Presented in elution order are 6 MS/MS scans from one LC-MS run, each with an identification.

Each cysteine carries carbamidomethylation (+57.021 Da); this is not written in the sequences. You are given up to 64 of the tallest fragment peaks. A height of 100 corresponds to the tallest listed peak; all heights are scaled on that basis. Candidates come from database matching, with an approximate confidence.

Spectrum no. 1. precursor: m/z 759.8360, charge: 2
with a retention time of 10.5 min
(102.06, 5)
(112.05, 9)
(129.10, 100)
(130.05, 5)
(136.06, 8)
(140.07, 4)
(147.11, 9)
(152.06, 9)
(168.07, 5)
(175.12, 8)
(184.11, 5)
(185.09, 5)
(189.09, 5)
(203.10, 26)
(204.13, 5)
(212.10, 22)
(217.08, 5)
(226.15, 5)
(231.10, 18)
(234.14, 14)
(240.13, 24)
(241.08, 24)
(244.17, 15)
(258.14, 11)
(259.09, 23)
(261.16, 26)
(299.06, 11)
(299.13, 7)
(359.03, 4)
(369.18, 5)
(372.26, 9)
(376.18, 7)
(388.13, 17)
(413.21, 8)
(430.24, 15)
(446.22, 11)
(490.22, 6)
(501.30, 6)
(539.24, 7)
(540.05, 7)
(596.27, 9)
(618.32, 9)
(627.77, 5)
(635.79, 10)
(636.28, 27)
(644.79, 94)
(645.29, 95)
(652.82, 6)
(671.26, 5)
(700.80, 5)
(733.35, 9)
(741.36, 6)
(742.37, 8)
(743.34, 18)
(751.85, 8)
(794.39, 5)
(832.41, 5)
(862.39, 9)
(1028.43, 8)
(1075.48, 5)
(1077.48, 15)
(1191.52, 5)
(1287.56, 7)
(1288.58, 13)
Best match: TEPNSQEDKNDGGK (99%)
Explained intensity: 58% | Cleavages seen: 11 of 13 | Order not fixed by the main ion series: T1-E2, S5-Q6
Annotation:
(102.06, 5) "imm(E)"
(112.05, 9) "unknown"
(129.10, 100) "y1-H2O"
(130.05, 5) "unknown"
(136.06, 8) "unknown"
(140.07, 4) "unknown"
(147.11, 9) "y1"
(152.06, 9) "unknown"
(168.07, 5) "unknown"
(175.12, 8) "unknown"
(184.11, 5) "unknown"
(185.09, 5) "unknown"
(189.09, 5) "unknown"
(203.10, 26) "a2"
(204.13, 5) "y2"
(212.10, 22) "unknown"
(217.08, 5) "unknown"
(226.15, 5) "unknown"
(231.10, 18) "b2"
(234.14, 14) "unknown"
(240.13, 24) "unknown"
(241.08, 24) "unknown"
(244.17, 15) "unknown"
(258.14, 11) "unknown"
(259.09, 23) "unknown"
(261.16, 26) "y3"
(299.06, 11) "unknown"
(299.13, 7) "int PNS"
(359.03, 4) "unknown"
(369.18, 5) "unknown"
(372.26, 9) "unknown"
(376.18, 7) "y4"
(388.13, 17) "unknown"
(413.21, 8) "unknown"
(430.24, 15) "unknown"
(446.22, 11) "unknown"
(490.22, 6) "y5"
(501.30, 6) "unknown"
(539.24, 7) "y10++"
(540.05, 7) "unknown"
(596.27, 9) "y11++"
(618.32, 9) "y6"
(627.77, 5) "unknown"
(635.79, 10) "y12-H2O++"
(636.28, 27) "y12-NH3++"
(644.79, 94) "y12++"
(645.29, 95) "y12++ 13C"
(652.82, 6) "unknown"
(671.26, 5) "int PNSQED"
(700.80, 5) "y13-NH3++"
(733.35, 9) "y7"
(741.36, 6) "unknown"
(742.37, 8) "unknown"
(743.34, 18) "unknown"
(751.85, 8) "unknown"
(794.39, 5) "unknown"
(832.41, 5) "unknown"
(862.39, 9) "y8"
(1028.43, 8) "unknown"
(1075.48, 5) "unknown"
(1077.48, 15) "y10"
(1191.52, 5) "y11"
(1287.56, 7) "unknown"
(1288.58, 13) "y12"

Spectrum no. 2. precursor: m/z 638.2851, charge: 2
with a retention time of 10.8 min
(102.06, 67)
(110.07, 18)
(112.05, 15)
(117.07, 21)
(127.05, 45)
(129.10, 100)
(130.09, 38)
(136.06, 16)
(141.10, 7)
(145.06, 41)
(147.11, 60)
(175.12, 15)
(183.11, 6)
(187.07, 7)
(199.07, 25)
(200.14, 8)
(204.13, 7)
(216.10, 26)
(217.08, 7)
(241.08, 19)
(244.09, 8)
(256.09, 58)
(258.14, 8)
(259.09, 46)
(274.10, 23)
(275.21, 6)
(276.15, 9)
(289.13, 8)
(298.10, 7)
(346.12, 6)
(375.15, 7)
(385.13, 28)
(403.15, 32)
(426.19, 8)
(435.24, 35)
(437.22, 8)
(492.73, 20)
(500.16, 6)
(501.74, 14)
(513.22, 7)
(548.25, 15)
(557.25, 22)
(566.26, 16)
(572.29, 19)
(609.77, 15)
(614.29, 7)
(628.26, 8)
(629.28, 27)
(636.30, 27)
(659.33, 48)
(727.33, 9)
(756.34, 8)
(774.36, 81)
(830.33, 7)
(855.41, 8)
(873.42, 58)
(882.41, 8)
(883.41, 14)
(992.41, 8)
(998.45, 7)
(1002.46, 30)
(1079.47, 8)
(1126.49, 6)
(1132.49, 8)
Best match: GSEEVDSHCKK (99%)
Explained intensity: 81% | Cleavages seen: 10 of 10 | Order not fixed by the main ion series: none
Annotation:
(102.06, 67) "imm(E)"
(110.07, 18) "imm(H)"
(112.05, 15) "unknown"
(117.07, 21) "a2"
(127.05, 45) "b2-H2O"
(129.10, 100) "y1-H2O"
(130.09, 38) "y1-NH3"
(136.06, 16) "unknown"
(141.10, 7) "unknown"
(145.06, 41) "b2"
(147.11, 60) "y1"
(175.12, 15) "unknown"
(183.11, 6) "unknown"
(187.07, 7) "unknown"
(199.07, 25) "int SE-H2O"
(200.14, 8) "unknown"
(204.13, 7) "unknown"
(216.10, 26) "unknown"
(217.08, 7) "int SE"
(241.08, 19) "int EE-H2O"
(244.09, 8) "unknown"
(256.09, 58) "b3-H2O"
(258.14, 8) "unknown"
(259.09, 46) "int EE"
(274.10, 23) "b3"
(275.21, 6) "y2"
(276.15, 9) "unknown"
(289.13, 8) "int CK"
(298.10, 7) "int HC"
(346.12, 6) "int SEE"
(375.15, 7) "a4"
(385.13, 28) "b4-H2O"
(403.15, 32) "b4"
(426.19, 8) "int HCK"
(435.24, 35) "y3"
(437.22, 8) "y7++"
(492.73, 20) "y8-H2O++"
(500.16, 6) "int DSHC"
(501.74, 14) "y8++"
(513.22, 7) "int SHCK"
(548.25, 15) "unknown"
(557.25, 22) "y9-H2O++"
(566.26, 16) "y9++"
(572.29, 19) "y4"
(609.77, 15) "y10++"
(614.29, 7) "unknown"
(628.26, 8) "unknown"
(629.28, 27) "prec-H2O++"
(636.30, 27) "unknown"
(659.33, 48) "y5"
(727.33, 9) "unknown"
(756.34, 8) "y6-H2O"
(774.36, 81) "y6"
(830.33, 7) "unknown"
(855.41, 8) "y7-H2O"
(873.42, 58) "y7"
(882.41, 8) "unknown"
(883.41, 14) "unknown"
(992.41, 8) "unknown"
(998.45, 7) "unknown"
(1002.46, 30) "y8"
(1079.47, 8) "unknown"
(1126.49, 6) "unknown"
(1132.49, 8) "unknown"

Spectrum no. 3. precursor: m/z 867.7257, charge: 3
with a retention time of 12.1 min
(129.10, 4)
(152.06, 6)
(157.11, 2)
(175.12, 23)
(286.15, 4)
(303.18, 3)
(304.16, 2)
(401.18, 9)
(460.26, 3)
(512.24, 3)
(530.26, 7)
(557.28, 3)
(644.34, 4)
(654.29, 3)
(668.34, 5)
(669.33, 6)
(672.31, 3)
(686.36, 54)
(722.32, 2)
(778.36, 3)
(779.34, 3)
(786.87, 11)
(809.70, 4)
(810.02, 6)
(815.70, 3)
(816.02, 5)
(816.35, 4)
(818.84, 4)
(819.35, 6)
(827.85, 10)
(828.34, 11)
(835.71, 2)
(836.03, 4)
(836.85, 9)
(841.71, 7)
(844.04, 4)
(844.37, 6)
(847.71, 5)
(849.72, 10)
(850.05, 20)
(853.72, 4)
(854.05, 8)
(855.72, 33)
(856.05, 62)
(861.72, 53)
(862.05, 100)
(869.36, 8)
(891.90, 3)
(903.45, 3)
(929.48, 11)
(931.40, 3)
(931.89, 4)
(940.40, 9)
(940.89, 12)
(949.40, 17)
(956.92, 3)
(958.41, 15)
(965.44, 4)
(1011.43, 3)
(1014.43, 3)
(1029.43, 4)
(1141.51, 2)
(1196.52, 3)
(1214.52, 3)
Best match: ERDRDNQDREENDKDPERER (99%)
Explained intensity: 59% | Cleavages seen: 11 of 19 | Order not fixed by the main ion series: E1-R2, N6-D8, R9-E11, N12-D13, K14-D15, P16-E17
Annotation:
(129.10, 4) "unknown"
(152.06, 6) "unknown"
(157.11, 2) "y1-H2O"
(175.12, 23) "y1"
(286.15, 4) "b2"
(303.18, 3) "unknown"
(304.16, 2) "y2"
(401.18, 9) "b3"
(460.26, 3) "y3"
(512.24, 3) "int PERE"
(530.26, 7) "unknown"
(557.28, 3) "b4"
(644.34, 4) "unknown"
(654.29, 3) "b5-H2O"
(668.34, 5) "y5-H2O"
(669.33, 6) "y5-NH3"
(672.31, 3) "b5"
(686.36, 54) "y5"
(722.32, 2) "b11++"
(778.36, 3) "y12-NH3++"
(779.34, 3) "unknown"
(786.87, 11) "y12++"
(809.70, 4) "unknown"
(810.02, 6) "unknown"
(815.70, 3) "unknown"
(816.02, 5) "unknown"
(816.35, 4) "unknown"
(818.84, 4) "unknown"
(819.35, 6) "unknown"
(827.85, 10) "b13-H2O++"
(828.34, 11) "b13-NH3++"
(835.71, 2) "unknown"
(836.03, 4) "unknown"
(836.85, 9) "b13++"
(841.71, 7) "unknown"
(844.04, 4) "unknown"
(844.37, 6) "unknown"
(847.71, 5) "unknown"
(849.72, 10) "unknown"
(850.05, 20) "unknown"
(853.72, 4) "unknown"
(854.05, 8) "unknown"
(855.72, 33) "unknown"
(856.05, 62) "unknown"
(861.72, 53) "prec-H2O+++"
(862.05, 100) "prec-NH3+++"
(869.36, 8) "unknown"
(891.90, 3) "b14-H2O++"
(903.45, 3) "unknown"
(929.48, 11) "y7"
(931.40, 3) "unknown"
(931.89, 4) "unknown"
(940.40, 9) "unknown"
(940.89, 12) "unknown"
(949.40, 17) "b15-H2O++"
(956.92, 3) "y15-NH3++"
(958.41, 15) "b15++"
(965.44, 4) "y15++"
(1011.43, 3) "b8-H2O"
(1014.43, 3) "y16-NH3++"
(1029.43, 4) "b8"
(1141.51, 2) "unknown"
(1196.52, 3) "unknown"
(1214.52, 3) "unknown"

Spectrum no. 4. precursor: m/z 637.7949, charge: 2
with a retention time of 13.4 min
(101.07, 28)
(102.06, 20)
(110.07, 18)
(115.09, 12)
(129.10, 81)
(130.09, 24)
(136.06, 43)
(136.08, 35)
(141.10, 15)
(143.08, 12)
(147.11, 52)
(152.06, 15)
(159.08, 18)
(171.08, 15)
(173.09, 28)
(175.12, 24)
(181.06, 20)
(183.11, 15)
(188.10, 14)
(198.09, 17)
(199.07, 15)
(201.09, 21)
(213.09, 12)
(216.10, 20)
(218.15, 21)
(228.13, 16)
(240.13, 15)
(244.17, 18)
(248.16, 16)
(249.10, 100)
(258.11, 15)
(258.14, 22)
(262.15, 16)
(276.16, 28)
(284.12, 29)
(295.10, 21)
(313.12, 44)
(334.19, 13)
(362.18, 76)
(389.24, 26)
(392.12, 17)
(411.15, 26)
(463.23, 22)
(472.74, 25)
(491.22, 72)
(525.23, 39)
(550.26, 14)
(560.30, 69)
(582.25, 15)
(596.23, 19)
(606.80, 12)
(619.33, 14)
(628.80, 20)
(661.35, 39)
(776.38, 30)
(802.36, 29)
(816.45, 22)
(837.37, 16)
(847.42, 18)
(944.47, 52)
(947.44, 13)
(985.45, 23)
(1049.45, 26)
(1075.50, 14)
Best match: QSDPADTPTNTK (99%)
Explained intensity: 38% | Cleavages seen: 8 of 11 | Order not fixed by the main ion series: Q1-S2, P8-N10
Annotation:
(101.07, 28) "a1"
(102.06, 20) "unknown"
(110.07, 18) "unknown"
(115.09, 12) "unknown"
(129.10, 81) "y1-H2O"
(130.09, 24) "y1-NH3"
(136.06, 43) "unknown"
(136.08, 35) "unknown"
(141.10, 15) "unknown"
(143.08, 12) "unknown"
(147.11, 52) "y1"
(152.06, 15) "unknown"
(159.08, 18) "unknown"
(171.08, 15) "unknown"
(173.09, 28) "unknown"
(175.12, 24) "unknown"
(181.06, 20) "unknown"
(183.11, 15) "unknown"
(188.10, 14) "a2"
(198.09, 17) "b2-H2O"
(199.07, 15) "b2-NH3"
(201.09, 21) "unknown"
(213.09, 12) "unknown"
(216.10, 20) "b2"
(218.15, 21) "unknown"
(228.13, 16) "unknown"
(240.13, 15) "unknown"
(244.17, 18) "unknown"
(248.16, 16) "y2"
(249.10, 100) "unknown"
(258.11, 15) "unknown"
(258.14, 22) "unknown"
(262.15, 16) "unknown"
(276.16, 28) "unknown"
(284.12, 29) "int DPA"
(295.10, 21) "unknown"
(313.12, 44) "b3-H2O"
(334.19, 13) "unknown"
(362.18, 76) "unknown"
(389.24, 26) "unknown"
(392.12, 17) "unknown"
(411.15, 26) "b4-NH3"
(463.23, 22) "unknown"
(472.74, 25) "y9++"
(491.22, 72) "unknown"
(525.23, 39) "unknown"
(550.26, 14) "unknown"
(560.30, 69) "y5"
(582.25, 15) "unknown"
(596.23, 19) "b6-H2O"
(606.80, 12) "unknown"
(619.33, 14) "unknown"
(628.80, 20) "prec-H2O++"
(661.35, 39) "y6"
(776.38, 30) "y7"
(802.36, 29) "unknown"
(816.45, 22) "unknown"
(837.37, 16) "unknown"
(847.42, 18) "y8"
(944.47, 52) "y9"
(947.44, 13) "unknown"
(985.45, 23) "unknown"
(1049.45, 26) "unknown"
(1075.50, 14) "unknown"

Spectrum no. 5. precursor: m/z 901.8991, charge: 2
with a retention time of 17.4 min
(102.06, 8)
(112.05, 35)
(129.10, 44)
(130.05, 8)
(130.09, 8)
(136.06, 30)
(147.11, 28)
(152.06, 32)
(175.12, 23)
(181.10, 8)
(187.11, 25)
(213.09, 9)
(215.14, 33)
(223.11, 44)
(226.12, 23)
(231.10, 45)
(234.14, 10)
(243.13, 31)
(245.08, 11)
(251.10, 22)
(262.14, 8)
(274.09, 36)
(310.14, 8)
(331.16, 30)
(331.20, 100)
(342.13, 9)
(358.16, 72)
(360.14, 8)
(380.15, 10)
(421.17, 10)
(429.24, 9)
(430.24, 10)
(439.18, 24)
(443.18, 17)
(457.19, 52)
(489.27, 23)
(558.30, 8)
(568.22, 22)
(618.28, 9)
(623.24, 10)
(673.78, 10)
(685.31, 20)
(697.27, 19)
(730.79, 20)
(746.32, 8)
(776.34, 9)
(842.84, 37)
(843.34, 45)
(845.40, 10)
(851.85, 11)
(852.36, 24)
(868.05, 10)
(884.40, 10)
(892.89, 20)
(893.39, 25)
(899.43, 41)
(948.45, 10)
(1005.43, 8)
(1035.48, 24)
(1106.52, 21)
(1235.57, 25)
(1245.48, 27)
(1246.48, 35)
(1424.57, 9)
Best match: [-17.0265]-QPTEEEASSKEDSAPSK (99%)
Explained intensity: 35% | Cleavages seen: 9 of 16 | Order not fixed by the main ion series: Q1-T3, S8-D12, S13-A14
Annotation:
(102.06, 8) "imm(E)"
(112.05, 35) "unknown"
(129.10, 44) "y1-H2O"
(130.05, 8) "unknown"
(130.09, 8) "y1-NH3"
(136.06, 30) "unknown"
(147.11, 28) "y1"
(152.06, 32) "unknown"
(175.12, 23) "unknown"
(181.10, 8) "a2"
(187.11, 25) "unknown"
(213.09, 9) "unknown"
(215.14, 33) "unknown"
(223.11, 44) "unknown"
(226.12, 23) "unknown"
(231.10, 45) "unknown"
(234.14, 10) "y2"
(243.13, 31) "unknown"
(245.08, 11) "unknown"
(251.10, 22) "unknown"
(262.14, 8) "unknown"
(274.09, 36) "unknown"
(310.14, 8) "b3"
(331.16, 30) "unknown"
(331.20, 100) "y3"
(342.13, 9) "int TEE-H2O"
(358.16, 72) "unknown"
(360.14, 8) "int TEE"
(380.15, 10) "unknown"
(421.17, 10) "b4-H2O"
(429.24, 9) "unknown"
(430.24, 10) "unknown"
(439.18, 24) "b4"
(443.18, 17) "unknown"
(457.19, 52) "int PTEE"
(489.27, 23) "y5"
(558.30, 8) "unknown"
(568.22, 22) "b5"
(618.28, 9) "unknown"
(623.24, 10) "unknown"
(673.78, 10) "unknown"
(685.31, 20) "unknown"
(697.27, 19) "b6"
(730.79, 20) "unknown"
(746.32, 8) "unknown"
(776.34, 9) "unknown"
(842.84, 37) "unknown"
(843.34, 45) "unknown"
(845.40, 10) "unknown"
(851.85, 11) "unknown"
(852.36, 24) "unknown"
(868.05, 10) "unknown"
(884.40, 10) "unknown"
(892.89, 20) "prec-H2O++"
(893.39, 25) "prec-NH3++"
(899.43, 41) "unknown"
(948.45, 10) "unknown"
(1005.43, 8) "unknown"
(1035.48, 24) "y10"
(1106.52, 21) "y11"
(1235.57, 25) "y12"
(1245.48, 27) "unknown"
(1246.48, 35) "unknown"
(1424.57, 9) "unknown"

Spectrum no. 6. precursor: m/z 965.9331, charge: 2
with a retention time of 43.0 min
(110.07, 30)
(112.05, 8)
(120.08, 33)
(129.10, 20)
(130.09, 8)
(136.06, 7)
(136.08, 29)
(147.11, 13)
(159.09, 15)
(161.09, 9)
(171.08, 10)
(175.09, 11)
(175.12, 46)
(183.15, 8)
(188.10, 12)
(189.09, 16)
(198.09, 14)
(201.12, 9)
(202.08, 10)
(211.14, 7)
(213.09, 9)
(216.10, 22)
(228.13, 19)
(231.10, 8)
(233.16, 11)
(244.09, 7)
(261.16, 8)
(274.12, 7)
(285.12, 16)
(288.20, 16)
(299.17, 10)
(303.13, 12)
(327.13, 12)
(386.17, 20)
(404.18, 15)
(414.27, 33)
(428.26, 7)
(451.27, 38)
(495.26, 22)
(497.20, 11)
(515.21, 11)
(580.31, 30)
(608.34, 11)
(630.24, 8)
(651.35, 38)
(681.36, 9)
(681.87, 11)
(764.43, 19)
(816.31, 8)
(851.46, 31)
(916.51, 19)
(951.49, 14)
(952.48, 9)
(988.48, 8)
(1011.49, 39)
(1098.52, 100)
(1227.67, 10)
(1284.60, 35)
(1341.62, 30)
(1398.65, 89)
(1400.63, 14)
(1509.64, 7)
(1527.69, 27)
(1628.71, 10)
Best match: TSNTEGGWSCSLAEYIR (99%)
Explained intensity: 67% | Cleavages seen: 15 of 16 | Order not fixed by the main ion series: T1-S2
Annotation:
(110.07, 30) "unknown"
(112.05, 8) "unknown"
(120.08, 33) "unknown"
(129.10, 20) "unknown"
(130.09, 8) "unknown"
(136.06, 7) "unknown"
(136.08, 29) "imm(Y)"
(147.11, 13) "unknown"
(159.09, 15) "imm(W)"
(161.09, 9) "a2"
(171.08, 10) "b2-H2O"
(175.09, 11) "unknown"
(175.12, 46) "y1"
(183.15, 8) "unknown"
(188.10, 12) "int NT-CO"
(189.09, 16) "b2"
(198.09, 14) "int NT-H2O"
(201.12, 9) "int SL"
(202.08, 10) "int SN"
(211.14, 7) "unknown"
(213.09, 9) "int TE-H2O"
(216.10, 22) "int NT"
(228.13, 19) "unknown"
(231.10, 8) "int TE"
(233.16, 11) "unknown"
(244.09, 7) "int EGG"
(261.16, 8) "unknown"
(274.12, 7) "int WS"
(285.12, 16) "b3-H2O"
(288.20, 16) "y2"
(299.17, 10) "unknown"
(303.13, 12) "b3"
(327.13, 12) "unknown"
(386.17, 20) "b4-H2O"
(404.18, 15) "b4"
(414.27, 33) "unknown"
(428.26, 7) "unknown"
(451.27, 38) "y3"
(495.26, 22) "unknown"
(497.20, 11) "unknown"
(515.21, 11) "b5-H2O"
(580.31, 30) "y4"
(608.34, 11) "unknown"
(630.24, 8) "b7-NH3"
(651.35, 38) "y5"
(681.36, 9) "unknown"
(681.87, 11) "unknown"
(764.43, 19) "y6"
(816.31, 8) "b8-NH3"
(851.46, 31) "y7"
(916.51, 19) "unknown"
(951.49, 14) "unknown"
(952.48, 9) "unknown"
(988.48, 8) "unknown"
(1011.49, 39) "y8"
(1098.52, 100) "y9"
(1227.67, 10) "unknown"
(1284.60, 35) "y10"
(1341.62, 30) "y11"
(1398.65, 89) "y12"
(1400.63, 14) "unknown"
(1509.64, 7) "unknown"
(1527.69, 27) "y13"
(1628.71, 10) "unknown"

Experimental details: Origin (species): Homo sapiens. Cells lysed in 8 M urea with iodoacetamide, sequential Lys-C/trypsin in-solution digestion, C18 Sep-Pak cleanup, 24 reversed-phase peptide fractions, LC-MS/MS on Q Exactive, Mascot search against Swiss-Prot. Sample details: run type: fraction series; strain: HCCLM3; material: cells; health: hepatocellular carcinoma; method: Q Exactive, data-dependent LC-MS/MS. Fragmentation mode: HCD.